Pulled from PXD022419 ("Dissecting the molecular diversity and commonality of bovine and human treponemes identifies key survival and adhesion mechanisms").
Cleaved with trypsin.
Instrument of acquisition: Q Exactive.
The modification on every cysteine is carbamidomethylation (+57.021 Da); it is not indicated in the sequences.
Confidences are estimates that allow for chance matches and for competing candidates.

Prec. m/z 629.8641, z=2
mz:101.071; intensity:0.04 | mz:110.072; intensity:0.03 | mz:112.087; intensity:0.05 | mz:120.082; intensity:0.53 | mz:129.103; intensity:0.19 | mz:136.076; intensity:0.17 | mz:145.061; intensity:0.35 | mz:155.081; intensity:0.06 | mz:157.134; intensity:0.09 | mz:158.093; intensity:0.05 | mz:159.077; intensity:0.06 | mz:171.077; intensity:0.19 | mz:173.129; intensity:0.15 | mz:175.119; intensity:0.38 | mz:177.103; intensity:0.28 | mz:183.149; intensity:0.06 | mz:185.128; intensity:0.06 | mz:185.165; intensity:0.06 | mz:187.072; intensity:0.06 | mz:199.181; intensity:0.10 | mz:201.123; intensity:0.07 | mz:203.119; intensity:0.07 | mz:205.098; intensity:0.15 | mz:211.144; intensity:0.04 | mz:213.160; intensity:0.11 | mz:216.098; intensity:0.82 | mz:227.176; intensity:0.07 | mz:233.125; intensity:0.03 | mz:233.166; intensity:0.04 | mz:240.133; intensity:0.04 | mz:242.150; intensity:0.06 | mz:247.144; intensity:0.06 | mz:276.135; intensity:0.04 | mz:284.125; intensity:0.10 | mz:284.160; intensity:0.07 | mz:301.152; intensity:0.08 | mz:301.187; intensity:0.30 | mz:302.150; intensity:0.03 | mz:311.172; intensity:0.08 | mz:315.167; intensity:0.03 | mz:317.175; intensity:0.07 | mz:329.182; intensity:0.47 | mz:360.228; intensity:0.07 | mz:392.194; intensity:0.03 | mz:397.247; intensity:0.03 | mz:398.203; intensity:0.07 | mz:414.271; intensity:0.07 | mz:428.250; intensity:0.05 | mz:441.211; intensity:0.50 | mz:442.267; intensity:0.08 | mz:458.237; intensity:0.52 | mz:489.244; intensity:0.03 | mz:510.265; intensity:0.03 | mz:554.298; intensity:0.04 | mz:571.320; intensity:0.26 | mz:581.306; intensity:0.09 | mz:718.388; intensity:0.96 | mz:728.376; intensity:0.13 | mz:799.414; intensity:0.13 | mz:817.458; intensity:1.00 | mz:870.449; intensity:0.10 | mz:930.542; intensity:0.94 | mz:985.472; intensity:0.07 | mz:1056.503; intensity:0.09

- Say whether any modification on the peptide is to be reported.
  Modifications to report: none.

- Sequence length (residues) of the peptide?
  The peptide has 12 residues.

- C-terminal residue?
  R, that is, arginine.

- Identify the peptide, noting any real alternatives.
  SGAILVFLPGER [0.99]

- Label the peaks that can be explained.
  817.458 [y7] | 718.388 [y6] | 930.542 [y8] | 216.098 [b3] | 120.082 [F immonium] | 458.237 [y4] | 441.211 [y4-NH3] | 329.182 [b4] | 175.119 [y1] | 145.061 [b2] | 301.187 [a4] | 571.320 [y5] | 213.160 [int LV] | 284.125 [int PGE] | 199.181 [int IL-CO] | 157.134 [int AI-CO] | 311.172 [b4-H2O] | 442.267 [b5] | 227.176 [int IL] | 360.228 [int LVF] | 414.271 [a5] | 185.165 [int LV-CO] | 183.149 [int LP-CO] | 187.072 [int GE] | 247.144 [int VF] | 155.081 [int PG] | 159.077 [int GE-CO] | 242.150 [int GAI] | 185.128 [int AI] | 158.093 [y1-NH3] | 112.087 [R-NH3 immonium] | 554.298 [y5-NH3] | 211.144 [int LP]
Probably mixed in: GFADAAFATFSR/2 at m/z 630.81, with 205.098 [b2] | 276.135 [b3] | 510.265 [y4] | 581.306 [y5] | 728.376 [y6] | 799.414 [y7] | 870.449 [y8] | 985.472 [y9]